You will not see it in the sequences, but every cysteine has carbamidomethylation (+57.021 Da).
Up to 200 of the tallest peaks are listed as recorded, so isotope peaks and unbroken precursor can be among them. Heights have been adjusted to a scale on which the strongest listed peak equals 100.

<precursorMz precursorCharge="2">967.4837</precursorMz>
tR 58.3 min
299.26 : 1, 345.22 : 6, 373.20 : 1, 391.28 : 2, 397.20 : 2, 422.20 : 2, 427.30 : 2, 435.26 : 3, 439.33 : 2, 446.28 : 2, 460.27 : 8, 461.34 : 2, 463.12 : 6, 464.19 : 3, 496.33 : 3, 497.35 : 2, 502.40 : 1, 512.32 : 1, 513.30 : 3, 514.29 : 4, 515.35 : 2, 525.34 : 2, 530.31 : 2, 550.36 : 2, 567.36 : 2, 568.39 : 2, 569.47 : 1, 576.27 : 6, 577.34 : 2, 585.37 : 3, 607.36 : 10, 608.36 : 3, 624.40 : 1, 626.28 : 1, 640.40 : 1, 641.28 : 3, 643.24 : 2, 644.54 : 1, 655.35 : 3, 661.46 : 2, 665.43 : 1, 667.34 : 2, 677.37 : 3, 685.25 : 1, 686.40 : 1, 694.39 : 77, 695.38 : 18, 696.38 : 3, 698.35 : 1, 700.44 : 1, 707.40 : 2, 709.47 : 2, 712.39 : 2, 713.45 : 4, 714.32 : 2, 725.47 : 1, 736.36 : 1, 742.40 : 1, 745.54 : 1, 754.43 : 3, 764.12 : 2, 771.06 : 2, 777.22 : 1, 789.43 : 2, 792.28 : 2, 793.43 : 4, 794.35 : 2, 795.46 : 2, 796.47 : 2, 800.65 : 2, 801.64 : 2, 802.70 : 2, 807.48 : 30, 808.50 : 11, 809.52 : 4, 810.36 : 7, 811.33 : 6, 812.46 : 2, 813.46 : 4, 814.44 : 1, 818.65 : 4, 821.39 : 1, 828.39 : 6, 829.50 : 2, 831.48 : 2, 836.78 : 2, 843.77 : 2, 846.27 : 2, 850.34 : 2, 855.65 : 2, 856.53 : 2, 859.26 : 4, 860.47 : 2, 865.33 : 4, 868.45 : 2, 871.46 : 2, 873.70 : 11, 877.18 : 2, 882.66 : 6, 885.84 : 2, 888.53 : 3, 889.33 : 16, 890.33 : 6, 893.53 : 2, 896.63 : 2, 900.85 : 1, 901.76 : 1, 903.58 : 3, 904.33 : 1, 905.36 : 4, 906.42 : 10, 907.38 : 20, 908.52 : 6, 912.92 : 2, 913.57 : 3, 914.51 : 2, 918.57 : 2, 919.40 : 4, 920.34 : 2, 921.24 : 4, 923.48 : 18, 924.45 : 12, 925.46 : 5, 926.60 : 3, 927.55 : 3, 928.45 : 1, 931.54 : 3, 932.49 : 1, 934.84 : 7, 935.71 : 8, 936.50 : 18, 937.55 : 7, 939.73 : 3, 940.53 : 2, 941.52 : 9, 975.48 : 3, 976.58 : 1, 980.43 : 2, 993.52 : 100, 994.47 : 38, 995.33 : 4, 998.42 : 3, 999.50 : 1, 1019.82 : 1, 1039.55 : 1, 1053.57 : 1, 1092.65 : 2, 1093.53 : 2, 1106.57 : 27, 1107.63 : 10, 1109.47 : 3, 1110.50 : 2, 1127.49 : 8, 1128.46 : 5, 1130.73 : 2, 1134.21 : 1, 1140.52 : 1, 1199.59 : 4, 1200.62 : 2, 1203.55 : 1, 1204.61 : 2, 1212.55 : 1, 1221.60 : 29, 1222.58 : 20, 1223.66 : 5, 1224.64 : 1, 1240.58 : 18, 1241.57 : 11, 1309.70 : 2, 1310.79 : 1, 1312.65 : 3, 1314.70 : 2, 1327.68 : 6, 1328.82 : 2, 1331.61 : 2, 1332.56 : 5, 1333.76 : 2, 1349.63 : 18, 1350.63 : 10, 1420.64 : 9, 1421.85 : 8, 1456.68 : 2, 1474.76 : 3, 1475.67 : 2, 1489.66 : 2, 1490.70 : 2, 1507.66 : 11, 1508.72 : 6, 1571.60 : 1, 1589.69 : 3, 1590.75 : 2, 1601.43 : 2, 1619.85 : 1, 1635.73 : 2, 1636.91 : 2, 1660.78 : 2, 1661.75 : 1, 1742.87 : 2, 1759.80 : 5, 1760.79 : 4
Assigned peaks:
345.22 y3
460.27 y4
607.36 y5
694.39 y6
807.48 y7
936.50 y8
993.52 y9
1106.57 y10
1221.60 y11
1349.63 y12
1420.64 y13
1507.66 y14
754.43 y14++
427.30 b4
514.29 b5
585.37 b6
713.45 b7
828.39 b8
941.52 b9
998.42 b10
1127.49 b11
1240.58 b12
1327.68 b13
1474.76 b14
1589.69 b15
1759.80 b17
677.37 y6-NH3
918.57 y8-H2O
975.48 y9-H2O
1331.61 y12-H2O
1490.70 y14-NH3
873.70 y16-H2O++
496.33 b5-H2O
567.36 b6-H2O
810.36 b8-H2O
923.48 b9-H2O
1109.47 b11-H2O
1309.70 b13-H2O
461.34 y4 iso1
515.35 b5 iso1
608.36 y5 iso1
714.32 b7 iso1
808.50 y7 iso1
829.50 b8 iso1
937.55 y8 iso1
976.58 y9-H2O iso1
994.47 y9 iso1
999.50 b10 iso1
1107.63 y10 iso1
1128.46 b11 iso1
1241.57 b12 iso1
1310.79 b13-H2O iso1
1328.82 b13 iso1
1350.63 y12 iso1
1475.67 b14 iso1
1508.72 y14 iso1
1590.75 b15 iso1
1760.79 b17 iso1
Assignment: GLQQSAQDIGEISFDAVR
Est. probability: 99%
Molecular formula: C82H132N24O30
Monoisotopic mass: 1932.9541 Da
Error: -0.7 ppm
Explained intensity: 59%
Bonds covered: 13 of 17
Species: Trypanosoma cruzi
Residues the ladder does not order: G1-Q4, A16-V17

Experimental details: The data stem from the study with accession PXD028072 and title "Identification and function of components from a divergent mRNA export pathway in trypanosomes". Biological source: Trypanosoma cruzi Dm28c. Sample conditions: strain: Dm28c; genotype: wild type. Proteins were subjected to digestion with trypsin. Spectrometer: LTQ Orbitrap XL ETD. Fragment masses are of low resolution, good to about 0.5 m/z.